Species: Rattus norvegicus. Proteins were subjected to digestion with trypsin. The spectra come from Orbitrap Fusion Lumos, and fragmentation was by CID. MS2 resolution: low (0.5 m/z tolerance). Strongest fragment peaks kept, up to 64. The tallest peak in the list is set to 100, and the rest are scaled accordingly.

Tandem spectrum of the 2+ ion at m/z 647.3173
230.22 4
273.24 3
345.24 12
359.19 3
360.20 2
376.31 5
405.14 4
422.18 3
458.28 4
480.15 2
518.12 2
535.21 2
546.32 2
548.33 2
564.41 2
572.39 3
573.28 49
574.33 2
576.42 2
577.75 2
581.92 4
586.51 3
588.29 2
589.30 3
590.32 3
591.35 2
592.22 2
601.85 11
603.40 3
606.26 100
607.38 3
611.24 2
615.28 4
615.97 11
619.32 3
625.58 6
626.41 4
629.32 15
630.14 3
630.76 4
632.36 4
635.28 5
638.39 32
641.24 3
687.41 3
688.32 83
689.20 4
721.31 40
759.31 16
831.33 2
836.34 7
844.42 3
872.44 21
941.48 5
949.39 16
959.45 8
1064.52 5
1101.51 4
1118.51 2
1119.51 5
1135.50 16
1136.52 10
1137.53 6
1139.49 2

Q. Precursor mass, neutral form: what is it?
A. With 1.00728 as the proton mass, (m/z − 1.00728) × 2 = 1292.620 Da.

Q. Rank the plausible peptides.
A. [TMT6plex]-DLDDALSC[Carbamidomethyl]R
Match confidence: 0.99

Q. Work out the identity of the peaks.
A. 606.26: y5+, 688.32: b4+, 573.28: b3+, 721.31: y6+, 638.39: precursor-H2O++, 872.44: b6+, 949.39: y8+, 759.31: b5+, 345.24: b1+, 959.45: b7+, 836.34: y7+, 1119.51: b8+, 941.48: b7-H2O+, 458.28: b2+, 405.14: y3-NH3+, 689.20: b4+ iso1, 1101.51: b8-H2O+, 844.42: a6+, 607.38: y5+ iso1, 422.18: y3+, 589.30: y5-NH3+, 574.33: b3+ iso1, 588.29: y5-H2O+, 535.21: y4+

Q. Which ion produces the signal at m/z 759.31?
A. m/z 759.31 is labelled b5+, which refers to the first 5 residues (DLDDA), charge 1+.

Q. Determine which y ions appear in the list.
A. y3, y4, y5, y6, y7 and y8.

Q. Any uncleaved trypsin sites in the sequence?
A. Zero.

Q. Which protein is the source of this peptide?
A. DIS3-like exonuclease 2 (Dis3l2, A0A0G2K6W6), residues 401 to 409.